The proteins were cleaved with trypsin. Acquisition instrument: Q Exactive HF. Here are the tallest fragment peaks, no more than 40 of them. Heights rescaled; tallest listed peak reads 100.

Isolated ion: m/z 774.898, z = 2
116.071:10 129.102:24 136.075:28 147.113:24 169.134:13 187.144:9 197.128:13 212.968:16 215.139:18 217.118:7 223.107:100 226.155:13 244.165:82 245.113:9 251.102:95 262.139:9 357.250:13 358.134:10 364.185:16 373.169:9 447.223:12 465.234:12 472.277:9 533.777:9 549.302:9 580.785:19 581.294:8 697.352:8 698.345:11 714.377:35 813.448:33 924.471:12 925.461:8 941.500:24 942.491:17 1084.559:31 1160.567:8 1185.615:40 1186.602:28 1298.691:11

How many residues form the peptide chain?
The peptide is 13 residues long.

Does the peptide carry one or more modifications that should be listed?
Yes, this peptide carries methylation on E5.

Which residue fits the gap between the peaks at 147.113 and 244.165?
The distance between the peaks is 97.052, which fits the residue mass of proline (P), 97.053.

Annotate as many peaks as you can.
y1 (147.113), y2 (244.165), y3 (357.250), y4 (472.277), y6 (714.377), y7 (813.448), y8 (941.500), y9 (1084.559), y10 (1185.615), y11 (1298.691), b2 (251.102), b3 (364.185), b4 (465.234), y1-H2O (129.102), y2-H2O (226.155), y6-NH3 (697.352), y8-NH3 (924.471), y9-H2O++ (533.777), b4-H2O (447.223), a2 (223.107), internal LT-CO (187.144), internal LT-H2O (197.128), internal LT (215.139), internal TE(+14.02)-CO (217.118), internal TE(+14.02) (245.113), internal NQD (358.134), internal TE(+14.02)Q (373.169), immonium Y (136.075)

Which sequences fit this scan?
SYLTE(+14.02)QVNQDLPK - 0.90

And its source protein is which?
Phosphoenolpyruvate carboxykinase [GTP], mitochondrial (PCK2, F1MDS3), residues 612 to 624; it is shared, with other genes numbering 1.

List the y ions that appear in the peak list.
y1, y2, y3, y4, y6, y7, y8, y9, y10 and y11.